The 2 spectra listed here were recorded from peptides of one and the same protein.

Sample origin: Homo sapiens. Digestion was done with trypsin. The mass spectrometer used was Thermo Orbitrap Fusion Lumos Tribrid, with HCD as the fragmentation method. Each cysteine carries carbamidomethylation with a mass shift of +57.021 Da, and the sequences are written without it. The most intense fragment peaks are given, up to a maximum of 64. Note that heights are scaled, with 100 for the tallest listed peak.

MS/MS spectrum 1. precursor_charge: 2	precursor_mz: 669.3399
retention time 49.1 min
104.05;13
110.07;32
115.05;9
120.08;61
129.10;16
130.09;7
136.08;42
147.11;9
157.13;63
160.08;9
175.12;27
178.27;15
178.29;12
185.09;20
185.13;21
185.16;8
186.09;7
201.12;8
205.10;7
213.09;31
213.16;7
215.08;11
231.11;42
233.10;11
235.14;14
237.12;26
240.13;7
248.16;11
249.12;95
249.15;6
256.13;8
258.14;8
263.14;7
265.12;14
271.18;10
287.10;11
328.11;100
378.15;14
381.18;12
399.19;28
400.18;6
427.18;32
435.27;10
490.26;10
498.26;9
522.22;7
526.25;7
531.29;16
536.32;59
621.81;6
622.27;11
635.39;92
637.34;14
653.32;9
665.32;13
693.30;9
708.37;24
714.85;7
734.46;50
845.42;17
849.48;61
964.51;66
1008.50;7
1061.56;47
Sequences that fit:
* EFPDDVVTFIR (confident)
Interpreted peaks:
m/z 120.08: imm. F
m/z 175.12: y1
m/z 185.09: internal-PD-CO
m/z 201.12: internal-VT
m/z 213.09: internal-PD
m/z 249.12: a2
m/z 271.18: y2-NH3
m/z 328.11: internal-PDD
m/z 427.18: internal-PDDV
m/z 435.27: y3
m/z 526.25: internal-PDDVV
m/z 531.29: y9^2+
m/z 536.32: y4
m/z 635.39: y5
m/z 734.46: y6
m/z 849.48: y7
m/z 964.51: y8
m/z 1061.56: y9

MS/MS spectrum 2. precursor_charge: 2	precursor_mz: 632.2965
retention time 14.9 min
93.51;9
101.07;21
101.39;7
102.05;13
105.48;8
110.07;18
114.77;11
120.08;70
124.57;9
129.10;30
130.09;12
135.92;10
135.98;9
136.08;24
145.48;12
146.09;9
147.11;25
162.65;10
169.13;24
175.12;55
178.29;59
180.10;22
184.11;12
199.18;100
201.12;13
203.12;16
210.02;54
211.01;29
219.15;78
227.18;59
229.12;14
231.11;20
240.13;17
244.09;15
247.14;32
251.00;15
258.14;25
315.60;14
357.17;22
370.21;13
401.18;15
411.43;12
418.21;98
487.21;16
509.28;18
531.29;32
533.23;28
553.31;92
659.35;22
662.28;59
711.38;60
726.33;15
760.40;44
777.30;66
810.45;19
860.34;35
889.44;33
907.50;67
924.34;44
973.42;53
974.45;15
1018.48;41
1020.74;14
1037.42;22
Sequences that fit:
* ILLM[Oxidation]DEDQDR (confident)
Interpreted peaks:
m/z 101.07: imm. Q
m/z 102.05: imm. E
m/z 175.12: y1
m/z 199.18: a2
m/z 227.18: b2
m/z 401.18: y3-NH3
m/z 418.21: y3
m/z 533.23: y4
m/z 662.28: y5
m/z 777.30: y6
m/z 860.34: y7-CH4SO
m/z 924.34: y7
m/z 973.42: y8-CH4SO
m/z 974.45: b8
m/z 1037.42: y8

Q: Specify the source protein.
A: Semaphorin-3C (SEMA3C, Q99985).

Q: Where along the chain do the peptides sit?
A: ILLMDEDQDR (56-65), EFPDDVVTFIR (392-402).

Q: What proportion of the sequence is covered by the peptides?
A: Sequence coverage: 21/751 residues, 3%.